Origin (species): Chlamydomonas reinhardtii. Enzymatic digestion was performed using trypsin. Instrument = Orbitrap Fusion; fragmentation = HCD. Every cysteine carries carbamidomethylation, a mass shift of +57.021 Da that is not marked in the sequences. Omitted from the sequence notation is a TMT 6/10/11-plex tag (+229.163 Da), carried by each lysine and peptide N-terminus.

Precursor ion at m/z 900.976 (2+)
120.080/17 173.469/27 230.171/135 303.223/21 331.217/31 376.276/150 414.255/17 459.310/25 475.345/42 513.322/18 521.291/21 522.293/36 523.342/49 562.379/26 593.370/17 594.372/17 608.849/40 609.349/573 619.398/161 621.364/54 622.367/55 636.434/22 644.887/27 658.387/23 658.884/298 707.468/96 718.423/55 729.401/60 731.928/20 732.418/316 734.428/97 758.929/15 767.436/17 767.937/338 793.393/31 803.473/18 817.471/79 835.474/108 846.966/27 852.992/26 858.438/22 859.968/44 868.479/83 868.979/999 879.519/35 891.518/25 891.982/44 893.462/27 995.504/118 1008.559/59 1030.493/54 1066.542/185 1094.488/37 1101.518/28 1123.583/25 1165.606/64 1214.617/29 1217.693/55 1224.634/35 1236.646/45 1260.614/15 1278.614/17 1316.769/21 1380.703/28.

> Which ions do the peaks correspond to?
376.276 = y1, 523.342 = y2, 636.434 = y3, 707.468 = y4, 879.519 = y6, 1008.559 = y7, 1123.583 = y8, 1224.634 = y9, 331.217 = b1, 793.393 = b5, 1094.488 = b8, 1278.614 = b10, 619.398 = y3-NH3, 414.255 = b2-CH4SO, 513.322 = b3-CH4SO, 729.401 = b5-CH4SO, 858.438 = b6-CH4SO, 1030.493 = b8-CH4SO, 1214.617 = b10-CH4SO, 1260.614 = b10-H2O, 303.223 = a1, 868.979 = precursor-CH4SO^2, 891.982 = precursor-H2O^2, 120.080 = immonium F, 230.171 = cleaved tag

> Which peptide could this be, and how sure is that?
1. TM(ox)VTDEGDAIFK (0.99)
Likely also present: KTQAGGTDVFAVACTDGSVK, 3+, precursor 900.49. Ions: 475.345 = y2, 562.379 = y3, 734.428 = y5, 835.474 = y6, 995.504 = y7, 1066.542 = y8, 1165.606 = y9, 1217.693 = b8, 1236.646 = y10